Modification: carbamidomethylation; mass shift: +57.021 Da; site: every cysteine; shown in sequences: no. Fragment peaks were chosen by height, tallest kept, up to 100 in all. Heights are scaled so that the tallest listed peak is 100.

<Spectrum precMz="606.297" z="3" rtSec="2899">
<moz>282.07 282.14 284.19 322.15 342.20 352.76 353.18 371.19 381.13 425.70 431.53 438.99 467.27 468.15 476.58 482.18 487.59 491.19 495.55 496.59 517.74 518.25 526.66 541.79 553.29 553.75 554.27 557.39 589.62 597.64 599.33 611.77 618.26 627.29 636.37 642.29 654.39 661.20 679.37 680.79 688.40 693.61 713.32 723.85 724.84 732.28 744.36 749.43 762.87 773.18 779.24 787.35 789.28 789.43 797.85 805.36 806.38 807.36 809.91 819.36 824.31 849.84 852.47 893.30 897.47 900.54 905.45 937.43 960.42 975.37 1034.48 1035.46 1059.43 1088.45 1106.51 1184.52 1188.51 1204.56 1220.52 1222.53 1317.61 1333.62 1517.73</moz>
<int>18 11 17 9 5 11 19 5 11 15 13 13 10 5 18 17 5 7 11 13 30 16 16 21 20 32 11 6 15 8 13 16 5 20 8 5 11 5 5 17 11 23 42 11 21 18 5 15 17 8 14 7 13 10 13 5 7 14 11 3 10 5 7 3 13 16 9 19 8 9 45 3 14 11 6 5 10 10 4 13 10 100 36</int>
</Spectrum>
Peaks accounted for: 282.14 -> b3-H2O, 322.15 -> internal-PSH, 342.20 -> internal-ILD, 353.18 -> b4-H2O, 371.19 -> b4, 425.70 -> y7++, 468.15 -> internal-CGYS, 517.74 -> y9++, 553.29 -> y5, 713.32 -> y6, 723.85 -> y13++, 937.43 -> y8, 1034.48 -> y9, 1220.52 -> y11, 1333.62 -> y12, 1517.73 -> y14
Putative peptide: EAVAILDAPSHCGYSVK (0.99)
Modified residues: only the fixed ones | Backbone bonds with an ion: 9 of 16 | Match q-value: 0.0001 | Neutral mass: 1815.869 Da

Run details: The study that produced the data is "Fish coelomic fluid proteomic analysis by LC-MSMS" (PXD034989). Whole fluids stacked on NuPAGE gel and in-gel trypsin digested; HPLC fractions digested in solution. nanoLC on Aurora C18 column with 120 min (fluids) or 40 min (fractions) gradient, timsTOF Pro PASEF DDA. The sample was digested using trypsin. Data were collected on timsTOF Pro.